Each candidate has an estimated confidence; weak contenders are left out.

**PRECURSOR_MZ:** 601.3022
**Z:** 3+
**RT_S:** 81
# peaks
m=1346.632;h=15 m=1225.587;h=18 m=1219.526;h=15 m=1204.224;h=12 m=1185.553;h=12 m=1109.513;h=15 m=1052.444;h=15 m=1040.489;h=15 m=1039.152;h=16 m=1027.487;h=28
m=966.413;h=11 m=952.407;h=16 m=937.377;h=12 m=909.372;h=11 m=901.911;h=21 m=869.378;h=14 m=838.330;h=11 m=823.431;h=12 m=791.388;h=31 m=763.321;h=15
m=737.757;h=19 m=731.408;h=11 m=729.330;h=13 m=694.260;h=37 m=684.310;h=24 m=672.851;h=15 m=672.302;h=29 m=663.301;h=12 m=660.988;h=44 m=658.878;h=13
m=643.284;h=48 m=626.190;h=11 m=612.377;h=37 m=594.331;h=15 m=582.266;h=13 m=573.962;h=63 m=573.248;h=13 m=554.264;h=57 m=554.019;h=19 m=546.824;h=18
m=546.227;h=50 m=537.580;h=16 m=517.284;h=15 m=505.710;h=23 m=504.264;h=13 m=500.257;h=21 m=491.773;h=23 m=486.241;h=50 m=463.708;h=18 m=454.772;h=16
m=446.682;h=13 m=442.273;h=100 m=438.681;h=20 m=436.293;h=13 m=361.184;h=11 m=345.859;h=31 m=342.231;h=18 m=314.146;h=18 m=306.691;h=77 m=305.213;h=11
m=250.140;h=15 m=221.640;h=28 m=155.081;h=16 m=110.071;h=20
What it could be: {"[+304.2071]-HVAVTNM[+15.9949]NEHSSR": 0.99}
PTMs: a TMTpro tag on the N-terminus and oxidation on M7; Calculated mass: 1800.8862 Da; Precursor error: -0.8 ppm; Explained intensity: 31%; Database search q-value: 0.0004; Neutral mass: 1800.885 Da; Order not shown by the fragments: V2-A3, T5-N6, N8-E9, H10-R13
Assignments: 442.273 b1 | 306.691 b3^2 | 486.241 y4 | 546.227 y9^2 | 612.377 b3 | 672.302 y12-NH3^2 | 221.640 b1^2 | 110.071 imm H | 438.681 y7^2 | 454.772 b6-H2O^2 | 729.330 y6 | 305.213 tag ion

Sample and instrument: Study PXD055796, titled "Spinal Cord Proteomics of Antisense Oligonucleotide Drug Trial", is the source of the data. Organism of origin: Homo sapiens. Recorded for this sample: run type: fraction series; material: spinal cord tissue; extract: high-pH reversed-phase peptide fraction; fraction: 58. enzyme=trypsin. The measurements used Orbitrap Astral as the mass spectrometer and HCD for fragmentation.